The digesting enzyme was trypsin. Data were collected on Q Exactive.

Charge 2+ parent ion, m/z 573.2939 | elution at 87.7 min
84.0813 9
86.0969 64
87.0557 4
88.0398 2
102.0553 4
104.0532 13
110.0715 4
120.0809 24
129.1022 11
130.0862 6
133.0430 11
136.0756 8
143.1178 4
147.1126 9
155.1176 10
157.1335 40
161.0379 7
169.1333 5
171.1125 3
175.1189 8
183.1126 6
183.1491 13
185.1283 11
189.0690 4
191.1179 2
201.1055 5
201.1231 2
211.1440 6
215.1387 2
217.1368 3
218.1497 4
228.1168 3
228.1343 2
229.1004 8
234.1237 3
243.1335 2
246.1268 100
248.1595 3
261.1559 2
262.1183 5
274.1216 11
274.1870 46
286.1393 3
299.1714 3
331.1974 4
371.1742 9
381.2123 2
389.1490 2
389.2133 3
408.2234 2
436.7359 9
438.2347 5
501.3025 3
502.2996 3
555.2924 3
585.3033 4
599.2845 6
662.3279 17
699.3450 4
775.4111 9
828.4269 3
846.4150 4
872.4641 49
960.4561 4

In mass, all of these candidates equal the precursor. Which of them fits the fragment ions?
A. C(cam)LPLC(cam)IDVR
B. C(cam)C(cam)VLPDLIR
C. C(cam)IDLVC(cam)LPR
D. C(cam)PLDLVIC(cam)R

Pick A, C(cam)LPLC(cam)IDVR.

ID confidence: 99%
Fragment matches: 86.10 immonium L/I, 88.04 immonium D, 133.04 a1, 175.12 y1, 183.15 int. LP-CO, 211.14 int. LP, 246.13 a2, 274.12 b2, 274.19 y2, 371.17 b3, 389.15 int. C(cam)ID, 389.21 y3, 436.74 y7++, 502.30 y4, 599.28 int. PLC(cam)ID, 662.33 y5, 775.41 y6, 872.46 y7